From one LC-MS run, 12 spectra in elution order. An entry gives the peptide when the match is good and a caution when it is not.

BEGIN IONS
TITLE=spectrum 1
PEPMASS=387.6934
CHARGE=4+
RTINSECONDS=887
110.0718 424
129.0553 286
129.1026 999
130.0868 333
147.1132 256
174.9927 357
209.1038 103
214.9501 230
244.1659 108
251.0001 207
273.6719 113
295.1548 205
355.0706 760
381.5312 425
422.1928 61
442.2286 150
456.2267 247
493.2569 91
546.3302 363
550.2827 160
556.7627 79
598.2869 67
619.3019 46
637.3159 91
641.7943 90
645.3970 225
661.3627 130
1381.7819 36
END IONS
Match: RASSRSEHSGGTSTK, probability 90%
Precursor error: -0.2 ppm
Peak identities: 129.1026 (y1-H2O); 110.0718 (imm. H); 130.0868 (y1-NH3); 147.1132 (y1); 456.2267 (b8++); 550.2827 (y6); 637.3159 (y7); 493.2569 (y5); 641.7943 (b13-H2O++); 556.7627 (b11++); 598.2869 (b12-H2O++); 619.3019 (y7-H2O)

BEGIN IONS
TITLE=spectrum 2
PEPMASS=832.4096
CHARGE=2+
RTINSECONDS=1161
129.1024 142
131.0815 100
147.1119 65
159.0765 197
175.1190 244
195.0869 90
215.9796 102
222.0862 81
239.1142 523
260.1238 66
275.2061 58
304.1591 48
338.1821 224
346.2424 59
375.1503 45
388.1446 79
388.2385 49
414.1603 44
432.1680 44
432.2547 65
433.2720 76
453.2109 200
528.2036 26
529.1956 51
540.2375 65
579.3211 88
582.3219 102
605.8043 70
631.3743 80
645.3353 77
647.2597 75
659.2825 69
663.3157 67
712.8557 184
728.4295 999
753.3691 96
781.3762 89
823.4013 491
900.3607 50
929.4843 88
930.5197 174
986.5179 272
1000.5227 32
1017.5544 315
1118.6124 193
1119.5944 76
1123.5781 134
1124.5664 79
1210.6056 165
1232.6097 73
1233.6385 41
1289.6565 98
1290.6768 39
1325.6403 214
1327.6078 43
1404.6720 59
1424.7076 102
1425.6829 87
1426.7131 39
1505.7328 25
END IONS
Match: SATDGNTSTTPPTSAKK, probability 99%
Precursor error: -0.8 ppm
Peak identities: 728.4295 (y7); 823.4013 (precursor-H2O++); 1017.5544 (y10); 159.0765 (b2); 1118.6124 (y11); 930.5197 (y9); 129.1024 (y1-H2O); 582.3219 (internal PPTSAK); 131.0815 (a2); 1289.6565 (y13); 753.3691 (y15++); 631.3743 (y6); 388.1446 (internal TDGN); 645.3353 (y13++); 433.2720 (y4); 647.2597 (b7); 260.1238 (b3); 147.1119 (y1); 346.2424 (y3); 1404.6720 (y14); 275.2061 (y2); 529.1956 (b6-NH3); 375.1503 (b4); 432.1680 (b5); 414.1603 (b5-H2O); 1000.5227 (y10-NH3); 528.2036 (b6-H2O); 1505.7328 (y15)

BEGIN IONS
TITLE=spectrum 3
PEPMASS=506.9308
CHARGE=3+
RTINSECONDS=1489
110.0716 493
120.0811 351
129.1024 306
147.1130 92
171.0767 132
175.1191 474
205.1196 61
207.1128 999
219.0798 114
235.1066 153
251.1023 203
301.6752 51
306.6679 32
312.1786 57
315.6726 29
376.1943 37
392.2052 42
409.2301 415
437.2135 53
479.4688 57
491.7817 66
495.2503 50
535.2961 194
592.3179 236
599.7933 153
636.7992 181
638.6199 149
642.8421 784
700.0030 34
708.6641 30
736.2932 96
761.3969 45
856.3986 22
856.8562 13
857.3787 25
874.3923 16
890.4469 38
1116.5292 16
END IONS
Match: SFTNSSNLTVHRR, probability 90%
Precursor error: +0.4 ppm
Peak identities: 207.1128 (a2); 642.8421 (y11++); 110.0716 (imm. H); 175.1191 (y1); 120.0811 (imm. F); 592.3179 (y10++); 535.2961 (y9++); 235.1066 (b2); 491.7817 (y8++)

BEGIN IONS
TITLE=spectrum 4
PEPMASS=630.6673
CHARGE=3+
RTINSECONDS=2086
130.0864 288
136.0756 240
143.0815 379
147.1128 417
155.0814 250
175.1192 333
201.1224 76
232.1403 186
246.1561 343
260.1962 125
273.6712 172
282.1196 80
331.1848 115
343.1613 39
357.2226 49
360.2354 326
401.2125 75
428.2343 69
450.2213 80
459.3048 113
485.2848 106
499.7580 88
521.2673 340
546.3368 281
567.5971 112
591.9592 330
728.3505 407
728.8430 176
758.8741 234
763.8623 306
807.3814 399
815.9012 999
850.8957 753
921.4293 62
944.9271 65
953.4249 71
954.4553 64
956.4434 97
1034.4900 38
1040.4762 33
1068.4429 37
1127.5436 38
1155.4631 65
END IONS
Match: SIRNPMRADSISTSNIK, probability 90%
Precursor error: +0.6 ppm
Peak identities: 815.9012 (b15++); 147.1128 (y1); 807.3814 (b15-NH3++); 521.2673 (b9++); 130.0864 (y1-NH3); 758.8741 (b14++); 260.1962 (y2); 201.1224 (b2); 428.2343 (b7++); 357.2226 (b3)

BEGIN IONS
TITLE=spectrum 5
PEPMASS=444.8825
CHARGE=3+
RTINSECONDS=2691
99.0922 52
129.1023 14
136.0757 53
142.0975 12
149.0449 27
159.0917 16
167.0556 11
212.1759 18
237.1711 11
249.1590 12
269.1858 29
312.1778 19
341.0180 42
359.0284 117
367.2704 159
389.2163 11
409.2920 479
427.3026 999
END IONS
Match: YLSDWQLDHR, probability 60%; alternatively something unlisted, probability 40%
Peak identities: 136.0757 (imm. Y); 312.1778 (y2); 159.0917 (imm. W); 249.1590 (a2)

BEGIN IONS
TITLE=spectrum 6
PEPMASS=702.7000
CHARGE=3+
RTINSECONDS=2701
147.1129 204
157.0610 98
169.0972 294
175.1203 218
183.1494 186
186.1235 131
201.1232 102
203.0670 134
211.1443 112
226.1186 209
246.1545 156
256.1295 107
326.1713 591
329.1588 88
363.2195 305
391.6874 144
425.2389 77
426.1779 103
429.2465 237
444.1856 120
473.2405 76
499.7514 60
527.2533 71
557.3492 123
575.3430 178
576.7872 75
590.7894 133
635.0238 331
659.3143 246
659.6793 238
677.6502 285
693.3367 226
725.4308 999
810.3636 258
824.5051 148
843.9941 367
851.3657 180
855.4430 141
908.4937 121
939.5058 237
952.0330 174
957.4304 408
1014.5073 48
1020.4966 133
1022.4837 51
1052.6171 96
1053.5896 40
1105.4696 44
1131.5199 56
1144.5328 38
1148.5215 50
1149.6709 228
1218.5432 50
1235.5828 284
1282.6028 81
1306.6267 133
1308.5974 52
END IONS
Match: TSDKNTYFPLDVPAKGPQK, probability 90%
Precursor error: -0.5 ppm
Peak identities: 725.4308 (y7); 326.1713 (internal PLD); 957.4304 (b8); 363.2195 (y7++); 810.3636 (b7); 429.2465 (y4); 1149.6709 (y11); 147.1129 (y1); 575.3430 (y11++); 824.5051 (y8); 557.3492 (y5); 1052.6171 (y10); 1282.6028 (b11); 425.2389 (internal PLDV); 473.2405 (internal FPLD)

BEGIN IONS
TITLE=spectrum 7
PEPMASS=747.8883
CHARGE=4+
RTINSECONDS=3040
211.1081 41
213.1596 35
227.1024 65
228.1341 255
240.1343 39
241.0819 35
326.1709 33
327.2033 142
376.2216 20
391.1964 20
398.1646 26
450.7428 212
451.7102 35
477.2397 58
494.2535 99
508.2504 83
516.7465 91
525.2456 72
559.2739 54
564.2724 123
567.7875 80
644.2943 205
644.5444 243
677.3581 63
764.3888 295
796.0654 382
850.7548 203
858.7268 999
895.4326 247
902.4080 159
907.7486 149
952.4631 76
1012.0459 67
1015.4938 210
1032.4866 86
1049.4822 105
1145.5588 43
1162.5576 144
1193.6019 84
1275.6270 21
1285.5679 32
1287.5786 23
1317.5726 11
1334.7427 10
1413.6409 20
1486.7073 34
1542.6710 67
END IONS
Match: VQVLYPDGQAQMIHPKPADFRNPGPGR, probability 60%; alternatively something unlisted, probability 40%
Peak identities: 796.0654 (y22+++); 764.3888 (y14-H2O++); 228.1341 (b2); 450.7428 (y8++); 1015.4938 (y9); 327.2033 (b3); 1193.6019 (y22++); 508.2504 (y9++); 211.1081 (b2-NH3); 398.1646 (internal PDGQ); 376.2216 (internal VLY)

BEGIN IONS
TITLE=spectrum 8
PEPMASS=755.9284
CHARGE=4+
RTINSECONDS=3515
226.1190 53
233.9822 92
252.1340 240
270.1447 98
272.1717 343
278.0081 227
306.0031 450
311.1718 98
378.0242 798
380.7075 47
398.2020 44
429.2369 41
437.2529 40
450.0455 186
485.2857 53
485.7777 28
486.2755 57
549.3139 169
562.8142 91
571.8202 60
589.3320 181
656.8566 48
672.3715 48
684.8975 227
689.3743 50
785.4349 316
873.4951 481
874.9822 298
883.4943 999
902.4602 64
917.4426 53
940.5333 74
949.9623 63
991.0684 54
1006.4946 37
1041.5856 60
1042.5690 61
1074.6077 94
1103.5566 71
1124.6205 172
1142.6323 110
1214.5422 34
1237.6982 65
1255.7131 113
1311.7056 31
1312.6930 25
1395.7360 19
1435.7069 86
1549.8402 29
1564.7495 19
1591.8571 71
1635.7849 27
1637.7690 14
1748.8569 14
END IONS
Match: LAIHNPNLPATLPVNSPTLPPVRYNRR, probability 90%
Precursor error: +0.4 ppm
Peak identities: 883.4943 (y15++); 873.4951 (b8); 785.4349 (y13++); 874.9822 (y15-NH3++); 252.1340 (internal PAT-H2O); 684.8975 (y11++); 589.3320 (y15+++); 1124.6205 (b11-H2O); 549.3139 (b5); 1255.7131 (b12); 1142.6323 (b11); 270.1447 (internal PAT); 311.1718 (internal PVN); 1074.6077 (y19++); 562.8142 (b11-H2O++); 1237.6982 (b12-H2O); 1041.5856 (b10); 571.8202 (b11++); 380.7075 (b7++); 398.2020 (internal PVNS); 437.2529 (b8++); 485.7777 (b9++)

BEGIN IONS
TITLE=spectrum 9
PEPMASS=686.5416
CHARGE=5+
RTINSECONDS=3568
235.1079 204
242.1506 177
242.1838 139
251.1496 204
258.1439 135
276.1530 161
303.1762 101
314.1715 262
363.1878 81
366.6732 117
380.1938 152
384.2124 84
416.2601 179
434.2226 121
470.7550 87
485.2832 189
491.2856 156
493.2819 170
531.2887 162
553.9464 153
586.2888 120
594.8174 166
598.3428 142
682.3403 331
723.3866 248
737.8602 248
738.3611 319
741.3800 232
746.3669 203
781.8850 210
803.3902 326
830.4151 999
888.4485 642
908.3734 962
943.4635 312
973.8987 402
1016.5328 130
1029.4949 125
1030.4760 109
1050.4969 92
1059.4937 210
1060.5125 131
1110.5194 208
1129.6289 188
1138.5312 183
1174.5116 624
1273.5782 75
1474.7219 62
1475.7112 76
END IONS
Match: HLEIFTPPGGGHSAAAPEPAQPRPDAGGDFYLR, probability 90%
Precursor error: +0.5 ppm
Peak identities: 830.4151 (y15++); 682.3403 (y12++); 738.3611 (y13-NH3++ 13C); 943.4635 (y17++); 737.8602 (y13-NH3++); 723.3866 (b6-H2O); 741.3800 (b6); 781.8850 (y14++); 1110.5194 (y10); 251.1496 (b2); 746.3669 (y13++); 493.2819 (b4); 553.9464 (y15+++); 380.1938 (b3); 598.3428 (y4); 1474.7219 (y13-NH3)

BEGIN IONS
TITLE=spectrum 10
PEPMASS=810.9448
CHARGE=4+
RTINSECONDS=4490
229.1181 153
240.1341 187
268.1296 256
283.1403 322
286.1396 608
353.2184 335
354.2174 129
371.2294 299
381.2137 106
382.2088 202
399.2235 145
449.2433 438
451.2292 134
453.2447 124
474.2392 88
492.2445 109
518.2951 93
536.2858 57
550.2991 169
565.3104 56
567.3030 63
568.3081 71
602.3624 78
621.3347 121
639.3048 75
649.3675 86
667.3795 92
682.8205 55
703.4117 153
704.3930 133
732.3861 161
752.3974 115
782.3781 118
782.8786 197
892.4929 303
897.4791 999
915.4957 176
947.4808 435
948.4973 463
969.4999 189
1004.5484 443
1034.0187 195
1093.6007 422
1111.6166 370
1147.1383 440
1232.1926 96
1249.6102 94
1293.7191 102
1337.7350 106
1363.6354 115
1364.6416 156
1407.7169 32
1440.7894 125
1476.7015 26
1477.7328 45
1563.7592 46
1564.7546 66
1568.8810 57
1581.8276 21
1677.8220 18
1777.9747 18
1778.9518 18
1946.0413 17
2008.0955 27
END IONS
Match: EVGIPAPNAVATLPDNIKFVTPVPGPQGKEGK, probability 90%
Precursor error: -1.6 ppm
Peak identities: 897.4791 (y9); 286.1396 (b3); 1004.5484 (y19++); 1147.1383 (y22++); 449.2433 (y9++); 1093.6007 (y11); 1111.6166 (y21++); 283.1403 (internal APN); 892.4929 (b18-NH3++); 371.2294 (a4); 268.1296 (b3-H2O); 382.2088 (internal PNAV); 550.2991 (internal PAPNAV); 229.1181 (b2); 399.2235 (b4); 451.2292 (internal PAPNA); 1440.7894 (y14); 453.2447 (internal PNAVA); 381.2137 (b4-H2O); 1337.7350 (y26++); 1293.7191 (y13); 1232.1926 (y24++); 518.2951 (y5); 568.3081 (internal PDNIK); 1568.8810 (y15); 565.3104 (internal PGPQGK); 2008.0955 (y19); 1777.9747 (y17-H2O)
Probable co-eluting peptide: SFKEFLLSLDDSVDETEAVKR, 3+, precursor 810.08. Ions: 492.2445 (b4); 602.3624 (y5); 703.4117 (y6); 752.3974 (b6); 947.4808 (y8); 1363.6354 (y12); 1563.7592 (y14)

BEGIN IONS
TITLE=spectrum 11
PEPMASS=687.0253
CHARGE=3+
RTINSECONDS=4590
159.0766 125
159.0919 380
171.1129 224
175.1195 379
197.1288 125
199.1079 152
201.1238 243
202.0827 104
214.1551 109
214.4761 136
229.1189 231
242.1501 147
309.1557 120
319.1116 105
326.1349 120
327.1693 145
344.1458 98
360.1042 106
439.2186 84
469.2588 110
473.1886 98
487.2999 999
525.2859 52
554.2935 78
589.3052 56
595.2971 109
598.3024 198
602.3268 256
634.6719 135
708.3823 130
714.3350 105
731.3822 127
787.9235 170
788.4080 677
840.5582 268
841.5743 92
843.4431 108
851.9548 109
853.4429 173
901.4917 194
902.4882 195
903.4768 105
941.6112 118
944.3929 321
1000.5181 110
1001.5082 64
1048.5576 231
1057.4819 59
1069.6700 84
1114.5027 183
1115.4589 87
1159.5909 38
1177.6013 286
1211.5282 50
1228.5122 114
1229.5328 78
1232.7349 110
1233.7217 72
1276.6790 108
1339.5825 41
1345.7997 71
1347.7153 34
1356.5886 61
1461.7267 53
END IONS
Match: ASPTQLNAVEFLWDPSKR, probability 99%
Precursor error: +0.3 ppm
Peak identities: 487.2999 (y4); 788.4080 (y6); 159.0919 (imm. W); 175.1195 (y1); 1177.6013 (y9); 602.3268 (y5); 201.1238 (internal VE-CO); 1048.5576 (y8); 229.1189 (internal VE); 171.1129 (internal AV); 902.4882 (y7 13C); 901.4917 (y7); 787.9235 (y13++); 199.1079 (internal PT); 242.1501 (internal QL); 327.1693 (internal PTQ); 731.3822 (y12++); 159.0766 (b2); 309.1557 (internal PTQ-H2O); 214.1551 (internal QL-CO); 851.9548 (y14++); 843.4431 (y14-NH3++); 1276.6790 (y10); 554.2935 (internal PTQLN); 589.3052 (y9++); 1159.5909 (y9-H2O); 1347.7153 (y11)

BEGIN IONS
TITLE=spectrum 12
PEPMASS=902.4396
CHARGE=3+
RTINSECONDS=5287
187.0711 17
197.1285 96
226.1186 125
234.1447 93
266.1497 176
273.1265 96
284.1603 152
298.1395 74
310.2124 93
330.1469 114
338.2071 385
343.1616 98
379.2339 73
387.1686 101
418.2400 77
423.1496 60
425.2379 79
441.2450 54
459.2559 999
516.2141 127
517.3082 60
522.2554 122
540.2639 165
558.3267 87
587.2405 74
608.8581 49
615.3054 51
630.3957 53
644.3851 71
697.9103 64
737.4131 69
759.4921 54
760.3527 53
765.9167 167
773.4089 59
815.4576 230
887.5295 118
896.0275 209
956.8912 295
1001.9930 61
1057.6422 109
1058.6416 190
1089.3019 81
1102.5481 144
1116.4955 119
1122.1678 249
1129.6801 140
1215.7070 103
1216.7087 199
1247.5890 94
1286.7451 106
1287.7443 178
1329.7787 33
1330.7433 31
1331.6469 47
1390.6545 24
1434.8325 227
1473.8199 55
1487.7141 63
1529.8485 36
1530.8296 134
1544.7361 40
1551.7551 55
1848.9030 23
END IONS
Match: (pyro)-QLLSDYGPPSLGYTQGTGNSQVPQSK, probability 99%
Precursor error: -0.4 ppm
Peak identities: 459.2559 (y4); 338.2071 (b3); 540.2639 (b5); 1102.5481 (y11); 522.2554 (b5-H2O); 197.1285 (a2); 310.2124 (a3); 234.1447 (y2); 558.3267 (y5); 425.2379 (b4); 1001.9930 (y20++); 423.1496 (internal SDYG); 773.4089 (y7); 1551.7551 (y15); 441.2450 (y4-H2O); 760.3527 (b7); 1331.6469 (y13); 1848.9030 (y18)

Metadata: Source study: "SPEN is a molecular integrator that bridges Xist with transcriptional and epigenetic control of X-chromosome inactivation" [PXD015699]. The origin of the sample is Mus musculus. Sample details: material: nuclear extract; extract: GFP-trap immunoprecipitate. Cleavage enzyme: trypsin. Instrument used: Q Exactive HF-X. Fragmentation used: HCD.